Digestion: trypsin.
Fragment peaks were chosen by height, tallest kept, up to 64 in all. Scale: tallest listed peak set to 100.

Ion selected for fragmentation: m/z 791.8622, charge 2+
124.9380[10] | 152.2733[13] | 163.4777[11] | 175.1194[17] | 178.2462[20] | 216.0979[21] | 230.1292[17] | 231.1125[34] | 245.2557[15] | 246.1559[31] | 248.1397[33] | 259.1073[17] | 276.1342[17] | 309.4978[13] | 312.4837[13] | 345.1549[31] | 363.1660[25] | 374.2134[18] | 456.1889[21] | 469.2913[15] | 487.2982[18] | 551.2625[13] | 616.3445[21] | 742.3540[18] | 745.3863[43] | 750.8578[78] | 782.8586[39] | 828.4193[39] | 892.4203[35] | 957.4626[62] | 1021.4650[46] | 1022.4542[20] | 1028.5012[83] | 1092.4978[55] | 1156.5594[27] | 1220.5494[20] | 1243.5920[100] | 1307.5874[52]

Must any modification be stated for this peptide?
Yes. Modification entry: oxidation on M7.

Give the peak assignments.
y1 (175.1194), int(SQ) (216.0979), y2 (246.1559), a2 (248.1397), b2-NH3 (259.1073), b2 (276.1342), b3-H2O (345.1549), b3 (363.1660), y3 (374.2134), y4-H2O (469.2913), y4 (487.2982), y5 (616.3445), y6 (745.3863), precursor-H2O²⁺ (782.8586), y7-CH4SO (828.4193), y7 (892.4203), y8-CH4SO (957.4626), y8 (1021.4650), y9-CH4SO (1028.5012), y9 (1092.4978), y10-CH4SO (1156.5594), y10 (1220.5494), y11-CH4SO (1243.5920), y11 (1307.5874)

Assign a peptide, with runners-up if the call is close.
QFSQAEM[+15.9949]EELQAR
Match probability: 0.99
Other candidates: n/a

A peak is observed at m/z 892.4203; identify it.
The annotation at m/z 892.4203 is y7, which stands for the last 7 residues (MEELQAR), charge 1+.

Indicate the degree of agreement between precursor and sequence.
Calc. m/z 791.8619, error +0.3 ppm.

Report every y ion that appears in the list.
y1, y2, y3, y4, y5, y6, y7, y8, y9, y10 and y11.

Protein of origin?
Cell division protein DivIVA (divIVA, Q8CWP9), residues 203 to 215.